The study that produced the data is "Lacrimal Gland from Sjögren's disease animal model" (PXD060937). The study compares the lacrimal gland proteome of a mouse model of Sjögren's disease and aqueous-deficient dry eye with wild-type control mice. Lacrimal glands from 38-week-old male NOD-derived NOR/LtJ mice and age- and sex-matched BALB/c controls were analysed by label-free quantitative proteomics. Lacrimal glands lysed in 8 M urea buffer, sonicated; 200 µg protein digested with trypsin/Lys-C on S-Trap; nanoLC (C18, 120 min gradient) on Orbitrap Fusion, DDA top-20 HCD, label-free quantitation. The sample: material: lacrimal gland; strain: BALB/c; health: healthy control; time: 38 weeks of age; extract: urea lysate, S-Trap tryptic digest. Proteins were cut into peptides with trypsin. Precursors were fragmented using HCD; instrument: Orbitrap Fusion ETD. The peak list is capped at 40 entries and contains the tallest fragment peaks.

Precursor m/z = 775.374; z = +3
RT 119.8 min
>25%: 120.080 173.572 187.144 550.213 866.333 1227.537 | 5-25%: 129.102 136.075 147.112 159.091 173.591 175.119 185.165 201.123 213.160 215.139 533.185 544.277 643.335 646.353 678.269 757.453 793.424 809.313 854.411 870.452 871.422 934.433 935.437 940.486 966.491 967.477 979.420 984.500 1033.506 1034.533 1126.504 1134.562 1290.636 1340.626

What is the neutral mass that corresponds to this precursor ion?
Applying (m/z − 1.00728) × 3 yields 2323.100 Da.

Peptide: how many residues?
Residues: 20.

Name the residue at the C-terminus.
It is arginine (R).

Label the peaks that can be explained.
175.12: y1+, 550.21: y4+, 678.27: y5+, 809.31: y6+, 866.33: y7+, 979.42: y8+, 1126.50: y9+, 1227.54: y10+, 1340.63: y11+, 215.14: b2+, 643.34: b6+, 871.42: b8+, 984.50: b9+, 533.19: y4-NH3+, 966.49: b9-H2O+, 967.48: b9-NH3+, 187.14: a2+, 120.08: immonium F

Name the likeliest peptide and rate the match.
TLEEAVNNIITFLGMQPC(+45.99)ER
Confidence in the match: 99%